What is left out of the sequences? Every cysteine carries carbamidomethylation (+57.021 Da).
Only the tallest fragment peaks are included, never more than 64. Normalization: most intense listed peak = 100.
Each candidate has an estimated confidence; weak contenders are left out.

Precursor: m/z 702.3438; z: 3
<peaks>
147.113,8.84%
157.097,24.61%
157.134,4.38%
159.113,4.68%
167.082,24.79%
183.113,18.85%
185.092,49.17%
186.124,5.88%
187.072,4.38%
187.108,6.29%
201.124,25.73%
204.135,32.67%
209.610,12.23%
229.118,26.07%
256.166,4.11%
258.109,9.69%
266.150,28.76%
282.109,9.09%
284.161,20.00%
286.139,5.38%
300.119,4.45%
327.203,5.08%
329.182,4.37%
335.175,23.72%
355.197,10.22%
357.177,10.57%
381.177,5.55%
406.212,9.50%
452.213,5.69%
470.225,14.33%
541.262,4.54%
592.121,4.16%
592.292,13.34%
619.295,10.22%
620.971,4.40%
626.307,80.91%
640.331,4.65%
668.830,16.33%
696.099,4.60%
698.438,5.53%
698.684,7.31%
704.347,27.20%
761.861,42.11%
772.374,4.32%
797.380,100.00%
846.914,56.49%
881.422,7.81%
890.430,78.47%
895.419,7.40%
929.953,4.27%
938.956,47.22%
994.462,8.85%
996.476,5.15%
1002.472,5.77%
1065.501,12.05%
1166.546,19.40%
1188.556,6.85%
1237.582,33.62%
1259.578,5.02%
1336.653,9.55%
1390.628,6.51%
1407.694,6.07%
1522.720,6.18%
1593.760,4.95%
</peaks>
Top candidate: LDPSVADAVATAMRDWAMGK (confidence 0.99)
Mods: none | Elemental formula: C90H145N25O29S2 | Precursor error: +0.7 ppm | Explained intensity: 88% | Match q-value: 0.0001 | Protein: Glutamate--ammonia ligase (glnN, P77970) | Residues: 64-83 | Organism: Synechocystis sp. | Measured neutral mass: 2104.010 Da | Order not shown by the fragments: M13-D15
Labelled peaks: y1 at 147.113 | PS-CO internal at 157.097 | PS-H2O internal at 167.082 | PS internal at 185.092 | y2-H2O at 186.124 | AD internal at 187.072 | y2-NH3 at 187.108 | a2 at 201.124 | y2 at 204.135 | b2 at 229.118 | ADA internal at 258.109 | PSV-H2O internal at 266.150 | DPS-H2O internal at 282.109 | PSV internal at 284.161 | VAD internal at 286.139 | DPS internal at 300.119 | y3 at 335.175 | PSVA internal at 355.197 | VADA internal at 357.177 | y4 at 406.212 | PSVAD internal at 470.225 | PSVADA internal at 541.262 | y5 at 592.292 | y11²⁺ at 619.295 | y18³⁺ at 626.307 | y12²⁺ at 668.830 | y13²⁺ at 704.347 | y14²⁺ at 761.861 | y15²⁺ at 797.380 | y16²⁺ at 846.914 | y17-H2O²⁺ at 881.422 | y17²⁺ at 890.430 | y18-H2O²⁺ at 929.953 | y18²⁺ at 938.956 | y8 at 994.462 | y19²⁺ at 996.476 | y9 at 1065.501 | y10 at 1166.546 | y11 at 1237.582 | y12 at 1336.653 | y13 at 1407.694 | y14 at 1522.720 | y15 at 1593.760

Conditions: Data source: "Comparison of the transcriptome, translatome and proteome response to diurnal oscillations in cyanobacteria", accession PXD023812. The specimen is from Synechocystis sp. PCC 6803 substr. GT-I. Recorded for this sample: strain: PCC 6803 substrain GT-I; material: cells; medium: BG-11; setting: turbidostat photobioreactor, artificial day-night light regime, 7% CO2. The peptides result from digestion with trypsin. Spectra were recorded on Q Exactive HF using HCD fragmentation.